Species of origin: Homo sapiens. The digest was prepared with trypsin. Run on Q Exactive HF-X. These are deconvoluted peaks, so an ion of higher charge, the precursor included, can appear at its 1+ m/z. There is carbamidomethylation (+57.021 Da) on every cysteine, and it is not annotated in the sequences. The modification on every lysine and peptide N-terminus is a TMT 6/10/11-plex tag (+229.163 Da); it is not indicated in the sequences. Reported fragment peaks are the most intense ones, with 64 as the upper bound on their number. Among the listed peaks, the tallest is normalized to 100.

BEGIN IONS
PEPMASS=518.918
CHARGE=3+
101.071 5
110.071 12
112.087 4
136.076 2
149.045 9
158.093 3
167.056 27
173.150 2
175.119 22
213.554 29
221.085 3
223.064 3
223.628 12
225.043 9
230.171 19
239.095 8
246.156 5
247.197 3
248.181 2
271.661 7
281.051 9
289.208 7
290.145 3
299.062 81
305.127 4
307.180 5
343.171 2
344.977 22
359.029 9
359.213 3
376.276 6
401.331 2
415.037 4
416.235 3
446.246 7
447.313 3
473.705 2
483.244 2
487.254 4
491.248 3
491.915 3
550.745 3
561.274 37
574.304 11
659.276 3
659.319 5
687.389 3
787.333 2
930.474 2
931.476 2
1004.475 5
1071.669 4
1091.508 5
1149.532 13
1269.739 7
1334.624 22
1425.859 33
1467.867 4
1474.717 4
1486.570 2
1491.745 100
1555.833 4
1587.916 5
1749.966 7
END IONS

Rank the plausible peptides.
1. SM[+15.9949]SSLQDDRDR, very high

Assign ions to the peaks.
175.119 y1; 290.145 y2; 446.246 y3; 223.628 y3++; 561.274 y4; 1004.475 y8; 1091.508 y9; 158.093 y1-NH3; 659.276 y5-NH3; 787.333 y6-NH3; 574.304 b4-CH4SO; 687.389 b5-CH4SO; 930.474 b7-CH4SO; 289.208 a1; 101.071 imm. Q; 112.087 imm. R-NH3; 230.171 tag ion; 931.476 b7-CH4SO iso1

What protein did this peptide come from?
Golgin subfamily B member 1 (GOLGB1, Q14789), residues 2193 to 2203.

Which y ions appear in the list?
y1, y2, y3, y4, y8 and y9.

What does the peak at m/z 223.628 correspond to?
The ion y3++ accounts for m/z 223.628: the last 3 residues (RDR), charge 2+.

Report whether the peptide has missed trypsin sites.
Yes, 1; the enzyme did not cut after R9.